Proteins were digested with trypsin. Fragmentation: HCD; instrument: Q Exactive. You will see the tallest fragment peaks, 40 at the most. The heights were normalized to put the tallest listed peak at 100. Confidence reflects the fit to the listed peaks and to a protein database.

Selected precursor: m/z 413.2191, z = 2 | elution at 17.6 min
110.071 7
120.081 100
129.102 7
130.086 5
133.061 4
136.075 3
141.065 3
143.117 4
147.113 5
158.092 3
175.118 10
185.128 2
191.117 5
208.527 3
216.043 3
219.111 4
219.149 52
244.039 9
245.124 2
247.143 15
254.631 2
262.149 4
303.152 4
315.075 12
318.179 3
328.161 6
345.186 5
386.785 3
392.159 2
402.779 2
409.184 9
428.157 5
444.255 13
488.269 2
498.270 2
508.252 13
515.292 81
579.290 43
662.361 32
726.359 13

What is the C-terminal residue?
Arginine, symbol R.

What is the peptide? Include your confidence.
VFAVM(+15.99)SR
Match confidence: 99%

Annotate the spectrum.
120.081 = Imm-F, 515.292 = y5-CH4SO, 219.149 = a2, 579.290 = y5, 662.361 = y6-CH4SO, 247.143 = b2, 508.252 = y4, 444.255 = y4-CH4SO, 726.359 = y6, 175.118 = y1, 409.184 = y3, 191.117 = int(FA-CO), 345.186 = y3-CH4SO, 262.149 = y2, 219.111 = int(FA), 318.179 = b3, 158.092 = y1-NH3, 245.124 = y2-NH3, 254.631 = y4++, 392.159 = y3-NH3

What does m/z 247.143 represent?
The peak at m/z 247.143 comes from b2, that is, the first 2 residues (VF), charge 1+.